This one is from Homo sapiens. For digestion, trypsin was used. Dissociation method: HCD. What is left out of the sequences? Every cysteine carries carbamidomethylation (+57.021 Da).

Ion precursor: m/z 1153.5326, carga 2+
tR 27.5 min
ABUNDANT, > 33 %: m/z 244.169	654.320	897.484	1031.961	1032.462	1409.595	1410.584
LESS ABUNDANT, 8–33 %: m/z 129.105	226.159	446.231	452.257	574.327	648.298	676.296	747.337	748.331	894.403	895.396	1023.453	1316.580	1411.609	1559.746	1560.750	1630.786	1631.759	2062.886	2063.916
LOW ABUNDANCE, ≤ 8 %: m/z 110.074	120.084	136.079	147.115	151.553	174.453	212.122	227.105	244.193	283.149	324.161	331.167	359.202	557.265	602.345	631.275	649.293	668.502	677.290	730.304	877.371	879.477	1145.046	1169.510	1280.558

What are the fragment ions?
147.12 y(1) +K
244.17 y(2) +P
359.20 y(3) +D
446.23 y(4) +S
574.33 y(5) +K
897.48 y(8) +PPE
1559.75 y(13)
1630.79 y(14) +A
676.30 b(5)
747.34 b(6) +A
894.40 b(7) +F
1023.45 b(8) +E
1280.56 b(10) +EQ
1409.60 b(11) +E
1031.96 b(17)++
129.11 y(1)-H2O
226.16 y(2)-H2O
879.48 y(8)-H2O
730.30 b(6)-NH3
877.37 b(7)-NH3
283.15 a(2)
648.30 a(5)
227.11 internal-EP
324.16 internal-EPP
331.17 internal-KSD
452.26 internal-PPEK
557.27 internal-PEKSD
654.32 internal-PPEKSD
110.07 immonium H
120.08 immonium F
136.08 immonium Y
1032.46 b(17)++ isotope
1560.75 y(13) isotope

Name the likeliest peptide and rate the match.
FYNNHAFEEQEPPEKSDPK (secure)

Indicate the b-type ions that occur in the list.
b5, b6, b7, b8, b10, b11 and b17.